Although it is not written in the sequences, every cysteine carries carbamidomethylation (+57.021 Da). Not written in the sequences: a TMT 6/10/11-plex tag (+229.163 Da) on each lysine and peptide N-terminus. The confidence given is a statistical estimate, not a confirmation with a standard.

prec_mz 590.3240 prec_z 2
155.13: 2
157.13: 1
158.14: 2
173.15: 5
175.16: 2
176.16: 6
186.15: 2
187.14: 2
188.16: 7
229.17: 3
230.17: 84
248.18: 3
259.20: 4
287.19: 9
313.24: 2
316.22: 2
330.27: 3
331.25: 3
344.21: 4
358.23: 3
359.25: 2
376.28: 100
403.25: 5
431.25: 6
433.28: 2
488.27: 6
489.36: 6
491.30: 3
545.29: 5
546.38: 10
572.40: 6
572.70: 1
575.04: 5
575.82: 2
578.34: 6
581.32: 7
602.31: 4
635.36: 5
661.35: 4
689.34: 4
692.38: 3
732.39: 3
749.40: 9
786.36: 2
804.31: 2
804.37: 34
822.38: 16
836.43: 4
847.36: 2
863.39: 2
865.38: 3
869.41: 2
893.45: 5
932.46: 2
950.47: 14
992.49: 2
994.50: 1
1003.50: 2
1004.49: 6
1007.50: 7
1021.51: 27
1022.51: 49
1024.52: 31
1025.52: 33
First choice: GGSGGGSDK
Conf.: 0.99
Bonds covered: 8 of 8; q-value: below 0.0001
Fragment assignments: 376.28 is y(1), 230.17 is whole tag, 804.37 is b(8), 287.19 is b(1), 749.40 is y(6), 581.32 is p-H2O^2+, 431.25 is b(3), 488.27 is b(4), 578.34 is y(3), 893.45 is y(8), 635.36 is y(4), 545.29 is b(5), 403.25 is a(3), 344.21 is b(2), 602.31 is b(6), 259.20 is a(1), 836.43 is y(7), 661.35 is a(7), 689.34 is b(7), 491.30 is y(2), 692.38 is y(5), 316.22 is a(2), 786.36 is b(8)-H2O, 359.25 is y(1)-NH3

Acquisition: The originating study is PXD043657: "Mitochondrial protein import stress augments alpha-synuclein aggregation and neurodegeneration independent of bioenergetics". The analysed material came from Mus musculus. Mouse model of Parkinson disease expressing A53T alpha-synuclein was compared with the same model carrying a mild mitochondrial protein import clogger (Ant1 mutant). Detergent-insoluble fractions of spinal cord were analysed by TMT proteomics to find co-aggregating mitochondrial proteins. The sample: material: spinal cord, Triton X-100 insoluble fraction; extract: 0.5% Triton X-100 insoluble fraction. The protease here was trypsin. Measurements were performed with Orbitrap Fusion Lumos as the instrument.